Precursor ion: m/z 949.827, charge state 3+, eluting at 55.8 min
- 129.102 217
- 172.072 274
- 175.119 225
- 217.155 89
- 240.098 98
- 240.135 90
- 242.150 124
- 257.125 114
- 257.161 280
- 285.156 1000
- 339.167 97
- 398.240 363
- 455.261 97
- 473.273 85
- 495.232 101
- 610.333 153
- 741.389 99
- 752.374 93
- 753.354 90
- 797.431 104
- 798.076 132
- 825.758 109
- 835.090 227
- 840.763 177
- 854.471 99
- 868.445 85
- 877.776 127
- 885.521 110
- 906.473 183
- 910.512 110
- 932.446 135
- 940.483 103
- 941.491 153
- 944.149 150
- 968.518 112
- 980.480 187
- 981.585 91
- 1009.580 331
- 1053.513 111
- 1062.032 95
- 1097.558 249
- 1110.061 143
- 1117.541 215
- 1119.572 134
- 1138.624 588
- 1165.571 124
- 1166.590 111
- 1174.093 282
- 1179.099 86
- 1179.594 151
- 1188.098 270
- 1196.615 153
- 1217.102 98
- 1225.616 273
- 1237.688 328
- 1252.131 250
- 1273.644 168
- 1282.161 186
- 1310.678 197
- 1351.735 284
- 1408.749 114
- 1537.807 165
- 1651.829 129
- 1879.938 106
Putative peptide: [Carbamyl]-AGLLAGDRLVEVNGENVEKETHQQVV
How sure: 0.99
Next best: none
Molecular formula: C120H199N37O43 | Intensity explained: 67% | Backbone bonds with an ion: 18 of 25 | From protein: Na(+)/H(+) exchange regulatory cofactor NHE-RF1 (NHERF1, O14745) | Location: 51-76 | Taxon: Homo sapiens | Precursor neutral mass: 2846.459 Da
Identified fragments: 172.072 b2 | 217.155 y2 | 242.150 internal-LAG | 257.125 internal-QQ | 257.161 a3 | 285.156 b3 | 398.240 b4 | 455.261 y4-18 | 473.273 y4 | 495.232 internal-THQQ | 610.333 y5 | 797.431 b8 | 910.512 b9 | 940.483 b18^2+ | 944.149 prec-17^3+ | 968.518 y8 | 981.585 a10 | 1009.580 b10 | 1097.558 y9 | 1119.572 b21^2+ | 1138.624 b11 | 1179.099 b22-18^2+ | 1179.594 y10-17 | 1188.098 b22^2+ | 1196.615 y10 | 1217.102 y22-17^2+ | 1225.616 y22^2+ | 1237.688 b12 | 1252.131 b23^2+ | 1273.644 y23-17^2+ | 1282.161 y23^2+ | 1310.678 y11 | 1351.735 b13 | 1408.749 b14 | 1537.807 b15 | 1651.829 b16 | 1879.938 b18

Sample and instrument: The sample comes from Homo sapiens. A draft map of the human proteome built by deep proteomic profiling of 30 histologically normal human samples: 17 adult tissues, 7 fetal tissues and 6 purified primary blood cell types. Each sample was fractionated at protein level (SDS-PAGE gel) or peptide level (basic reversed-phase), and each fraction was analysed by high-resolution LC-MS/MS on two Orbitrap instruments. Experimental condition: clinical group: histologically normal; time: adult; material: natural killer cells; extract: basic reversed-phase peptide fractionation; method: basic reversed-phase fractionation, LTQ Orbitrap Elite; fraction: 14. Fragmentation technique: HCD.